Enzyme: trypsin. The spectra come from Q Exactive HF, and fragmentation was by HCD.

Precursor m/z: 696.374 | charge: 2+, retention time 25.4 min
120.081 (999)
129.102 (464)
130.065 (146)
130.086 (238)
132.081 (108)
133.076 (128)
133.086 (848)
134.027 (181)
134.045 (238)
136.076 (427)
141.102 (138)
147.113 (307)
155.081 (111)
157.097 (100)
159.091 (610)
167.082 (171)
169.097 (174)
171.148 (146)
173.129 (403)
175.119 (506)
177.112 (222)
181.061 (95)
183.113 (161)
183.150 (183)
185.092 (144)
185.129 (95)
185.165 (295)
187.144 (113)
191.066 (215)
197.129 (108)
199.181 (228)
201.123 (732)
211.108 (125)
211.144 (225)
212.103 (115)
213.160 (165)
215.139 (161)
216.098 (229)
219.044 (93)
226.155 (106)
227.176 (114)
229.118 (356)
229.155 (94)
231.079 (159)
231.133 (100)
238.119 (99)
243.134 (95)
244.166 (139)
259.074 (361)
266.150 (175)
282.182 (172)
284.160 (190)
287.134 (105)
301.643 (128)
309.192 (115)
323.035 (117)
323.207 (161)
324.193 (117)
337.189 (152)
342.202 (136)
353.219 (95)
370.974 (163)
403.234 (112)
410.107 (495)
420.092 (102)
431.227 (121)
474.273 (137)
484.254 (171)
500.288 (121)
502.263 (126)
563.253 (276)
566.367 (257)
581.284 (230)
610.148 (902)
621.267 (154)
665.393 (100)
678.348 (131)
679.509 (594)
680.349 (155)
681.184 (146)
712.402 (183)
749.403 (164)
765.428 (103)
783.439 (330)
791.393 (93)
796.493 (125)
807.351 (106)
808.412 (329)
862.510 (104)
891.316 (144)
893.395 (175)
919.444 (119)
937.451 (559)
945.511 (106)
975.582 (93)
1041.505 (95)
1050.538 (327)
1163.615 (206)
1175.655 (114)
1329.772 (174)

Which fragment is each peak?
- 175.119: y1 +R
- 581.284: y4 +WGY
- 680.349: y5 +V
- 808.412: y6 +Q
- 937.451: y7 +E
- 1050.538: y8 +L
- 1163.615: y9 +L
- 229.118: b2 +EV
- 342.202: b3 +L
- 791.393: y6-NH3
- 919.444: y7-H2O
- 211.108: b2-H2O
- 324.193: b3-H2O
- 201.123: a2
- 136.076: imm Y
- 159.091: imm W

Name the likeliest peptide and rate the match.
EVLLEQVWGYR [99%]

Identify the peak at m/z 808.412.
The ion at m/z 808.412 is y6, corresponding to the last 6 residues (QVWGYR), charge 1+.

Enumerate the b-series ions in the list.
b2 and b3.

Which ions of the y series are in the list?
y1, y4, y5, y6, y7, y8 and y9.

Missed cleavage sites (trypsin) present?
Missed sites: 0.